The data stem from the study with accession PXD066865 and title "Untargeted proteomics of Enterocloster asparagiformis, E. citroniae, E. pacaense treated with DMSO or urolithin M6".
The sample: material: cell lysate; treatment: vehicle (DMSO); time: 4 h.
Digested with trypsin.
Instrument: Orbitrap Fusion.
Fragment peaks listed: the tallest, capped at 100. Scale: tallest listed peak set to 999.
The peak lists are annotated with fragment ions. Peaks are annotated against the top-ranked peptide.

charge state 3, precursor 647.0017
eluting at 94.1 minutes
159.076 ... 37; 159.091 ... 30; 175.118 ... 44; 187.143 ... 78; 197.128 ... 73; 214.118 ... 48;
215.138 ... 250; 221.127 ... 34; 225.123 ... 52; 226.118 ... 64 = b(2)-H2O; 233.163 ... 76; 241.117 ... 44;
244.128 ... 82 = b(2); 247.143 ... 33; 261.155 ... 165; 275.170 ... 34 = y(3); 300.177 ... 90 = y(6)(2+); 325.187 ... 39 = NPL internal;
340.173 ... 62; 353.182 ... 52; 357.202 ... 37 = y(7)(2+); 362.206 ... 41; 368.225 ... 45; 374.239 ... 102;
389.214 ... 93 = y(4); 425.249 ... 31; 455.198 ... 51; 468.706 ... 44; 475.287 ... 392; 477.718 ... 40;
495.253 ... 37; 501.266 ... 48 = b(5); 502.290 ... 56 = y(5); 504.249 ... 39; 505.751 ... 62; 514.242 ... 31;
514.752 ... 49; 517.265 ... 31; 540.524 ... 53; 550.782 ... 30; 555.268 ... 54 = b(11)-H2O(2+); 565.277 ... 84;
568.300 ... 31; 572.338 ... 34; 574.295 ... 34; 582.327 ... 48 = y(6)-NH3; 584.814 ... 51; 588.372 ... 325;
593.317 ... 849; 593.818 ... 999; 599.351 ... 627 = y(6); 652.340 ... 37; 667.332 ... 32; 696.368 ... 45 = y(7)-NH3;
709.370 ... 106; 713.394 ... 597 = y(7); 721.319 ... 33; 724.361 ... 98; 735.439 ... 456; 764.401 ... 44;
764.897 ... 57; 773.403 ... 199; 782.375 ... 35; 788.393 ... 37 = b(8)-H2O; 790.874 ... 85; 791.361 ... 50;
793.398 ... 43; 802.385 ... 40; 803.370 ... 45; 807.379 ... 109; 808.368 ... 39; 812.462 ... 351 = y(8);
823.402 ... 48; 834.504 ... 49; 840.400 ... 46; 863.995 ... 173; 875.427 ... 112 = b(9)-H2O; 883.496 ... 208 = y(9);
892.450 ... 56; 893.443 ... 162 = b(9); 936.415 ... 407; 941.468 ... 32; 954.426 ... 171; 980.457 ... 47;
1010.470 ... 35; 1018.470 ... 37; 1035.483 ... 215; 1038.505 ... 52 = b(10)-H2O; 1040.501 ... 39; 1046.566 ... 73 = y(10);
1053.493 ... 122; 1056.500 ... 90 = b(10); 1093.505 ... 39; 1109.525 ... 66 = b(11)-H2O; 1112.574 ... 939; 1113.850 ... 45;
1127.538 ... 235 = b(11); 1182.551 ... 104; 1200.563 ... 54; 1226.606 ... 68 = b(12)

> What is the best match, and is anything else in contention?
DKTGVFTGSYAVNPLNGAK
Confidence: secure, 99%